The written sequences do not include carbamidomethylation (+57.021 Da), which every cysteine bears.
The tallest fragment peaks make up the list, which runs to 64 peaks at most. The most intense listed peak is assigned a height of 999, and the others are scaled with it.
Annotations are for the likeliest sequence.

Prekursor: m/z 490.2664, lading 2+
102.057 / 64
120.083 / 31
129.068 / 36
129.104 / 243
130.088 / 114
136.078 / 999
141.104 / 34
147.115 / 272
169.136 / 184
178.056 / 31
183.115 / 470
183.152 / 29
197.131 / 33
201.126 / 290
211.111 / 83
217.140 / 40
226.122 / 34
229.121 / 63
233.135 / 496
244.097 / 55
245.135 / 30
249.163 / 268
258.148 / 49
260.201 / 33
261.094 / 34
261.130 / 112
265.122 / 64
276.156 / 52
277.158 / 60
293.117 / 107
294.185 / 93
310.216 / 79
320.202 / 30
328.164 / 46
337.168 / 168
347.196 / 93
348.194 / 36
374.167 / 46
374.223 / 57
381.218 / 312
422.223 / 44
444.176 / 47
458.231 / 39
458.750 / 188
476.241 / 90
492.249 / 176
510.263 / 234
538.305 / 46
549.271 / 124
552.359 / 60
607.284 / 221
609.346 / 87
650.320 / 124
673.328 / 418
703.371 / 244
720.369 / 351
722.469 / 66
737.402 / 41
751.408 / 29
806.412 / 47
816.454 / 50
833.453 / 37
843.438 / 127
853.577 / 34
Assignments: imm E = 102.057, y_1-H2O = 129.104, y_1-NH3 = 130.088, imm Y = 136.078, y_1 = 147.115, a_2 = 249.163, y_2 = 260.201, b_2 = 277.158, a_3 = 320.202, b_3 = 348.194, internal-AENE = 444.176, y_6 = 703.371, y_7 = 816.454
Call: YLAENEIK - almost certain
Modifications: none
Calculated mass: 978.5022 Da
Share of listed intensity explained: 30%
Protein: Pyruvate:ferredoxin (Flavodoxin) oxidoreductase (nifJ, A0AAW9JV02)
Organism: Carnobacterium maltaromaticum

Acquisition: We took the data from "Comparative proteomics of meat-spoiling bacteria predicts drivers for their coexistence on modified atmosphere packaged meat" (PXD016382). Sample details: material: bacterial cells; medium: meat simulation medium; time: exponential growth phase. For digestion, trypsin was used. Acquired on Q Exactive HF-X with HCD.